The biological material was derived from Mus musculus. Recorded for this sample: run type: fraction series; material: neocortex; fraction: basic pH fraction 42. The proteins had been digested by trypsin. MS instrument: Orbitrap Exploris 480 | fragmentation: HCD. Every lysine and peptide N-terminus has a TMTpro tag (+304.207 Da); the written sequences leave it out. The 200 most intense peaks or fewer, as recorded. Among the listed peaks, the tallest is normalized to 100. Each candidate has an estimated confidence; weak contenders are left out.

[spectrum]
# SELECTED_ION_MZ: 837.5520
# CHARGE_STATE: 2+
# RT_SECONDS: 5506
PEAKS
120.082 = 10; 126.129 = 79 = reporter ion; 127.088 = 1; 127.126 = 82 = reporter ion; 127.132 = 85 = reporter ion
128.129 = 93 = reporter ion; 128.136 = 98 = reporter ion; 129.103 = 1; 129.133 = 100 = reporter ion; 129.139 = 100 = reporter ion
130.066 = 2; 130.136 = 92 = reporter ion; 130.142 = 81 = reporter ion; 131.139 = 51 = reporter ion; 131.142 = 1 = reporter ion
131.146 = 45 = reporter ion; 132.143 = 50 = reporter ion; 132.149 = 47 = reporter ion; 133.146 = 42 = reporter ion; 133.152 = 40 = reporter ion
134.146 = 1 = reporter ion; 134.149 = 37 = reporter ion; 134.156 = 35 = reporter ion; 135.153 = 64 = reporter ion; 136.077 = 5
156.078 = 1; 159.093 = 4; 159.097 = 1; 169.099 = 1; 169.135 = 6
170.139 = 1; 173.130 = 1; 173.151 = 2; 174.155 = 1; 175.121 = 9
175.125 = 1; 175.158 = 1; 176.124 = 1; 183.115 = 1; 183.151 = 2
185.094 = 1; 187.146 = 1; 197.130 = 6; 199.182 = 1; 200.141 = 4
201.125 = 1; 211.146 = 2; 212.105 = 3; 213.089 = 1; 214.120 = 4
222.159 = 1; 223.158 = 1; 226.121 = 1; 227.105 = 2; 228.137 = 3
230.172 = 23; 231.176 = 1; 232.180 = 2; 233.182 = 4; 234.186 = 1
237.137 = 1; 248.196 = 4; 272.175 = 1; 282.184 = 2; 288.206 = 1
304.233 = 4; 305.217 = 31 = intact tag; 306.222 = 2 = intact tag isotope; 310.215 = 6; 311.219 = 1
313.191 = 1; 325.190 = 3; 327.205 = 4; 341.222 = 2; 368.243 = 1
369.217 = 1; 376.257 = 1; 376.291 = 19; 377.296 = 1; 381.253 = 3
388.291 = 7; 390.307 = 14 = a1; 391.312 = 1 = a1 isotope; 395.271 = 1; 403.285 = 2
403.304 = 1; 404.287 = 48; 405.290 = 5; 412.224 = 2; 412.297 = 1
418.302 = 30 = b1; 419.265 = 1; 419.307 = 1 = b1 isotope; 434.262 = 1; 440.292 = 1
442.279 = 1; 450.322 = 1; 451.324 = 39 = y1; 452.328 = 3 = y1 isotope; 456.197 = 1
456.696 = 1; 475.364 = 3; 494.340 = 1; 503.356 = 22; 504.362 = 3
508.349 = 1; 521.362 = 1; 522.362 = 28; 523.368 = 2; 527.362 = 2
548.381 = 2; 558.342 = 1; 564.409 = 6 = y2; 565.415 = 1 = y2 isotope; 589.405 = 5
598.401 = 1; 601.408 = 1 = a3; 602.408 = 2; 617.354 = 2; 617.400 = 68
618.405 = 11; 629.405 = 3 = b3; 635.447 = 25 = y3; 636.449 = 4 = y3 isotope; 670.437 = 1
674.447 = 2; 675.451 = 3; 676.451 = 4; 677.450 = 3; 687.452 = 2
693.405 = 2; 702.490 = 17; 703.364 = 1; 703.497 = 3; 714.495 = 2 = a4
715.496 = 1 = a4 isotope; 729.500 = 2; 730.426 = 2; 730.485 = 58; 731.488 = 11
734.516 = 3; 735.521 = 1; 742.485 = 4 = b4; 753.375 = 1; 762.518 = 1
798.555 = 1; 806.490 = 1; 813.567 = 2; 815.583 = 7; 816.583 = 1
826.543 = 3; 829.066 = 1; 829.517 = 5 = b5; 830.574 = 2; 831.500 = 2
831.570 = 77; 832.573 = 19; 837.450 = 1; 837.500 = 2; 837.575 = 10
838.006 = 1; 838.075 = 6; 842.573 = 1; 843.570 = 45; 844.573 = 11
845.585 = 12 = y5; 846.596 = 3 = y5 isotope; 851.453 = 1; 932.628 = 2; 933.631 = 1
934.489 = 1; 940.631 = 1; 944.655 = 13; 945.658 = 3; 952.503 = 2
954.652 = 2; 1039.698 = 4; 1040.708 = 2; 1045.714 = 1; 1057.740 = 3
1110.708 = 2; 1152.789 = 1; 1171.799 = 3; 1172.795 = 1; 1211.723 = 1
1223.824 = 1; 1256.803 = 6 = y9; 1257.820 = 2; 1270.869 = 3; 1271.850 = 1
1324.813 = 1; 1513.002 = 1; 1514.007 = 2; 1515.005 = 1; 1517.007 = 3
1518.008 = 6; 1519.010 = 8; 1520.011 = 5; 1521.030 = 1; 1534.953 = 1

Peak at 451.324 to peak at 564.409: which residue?
The gap comes to 113.085. The residue that fits is leucine or isoleucine (L/I), residue mass 113.084.

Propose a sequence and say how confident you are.
LPNLSPLAIK
Certainty: 99%
Runners-up: nothing close

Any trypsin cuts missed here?
Count: 0.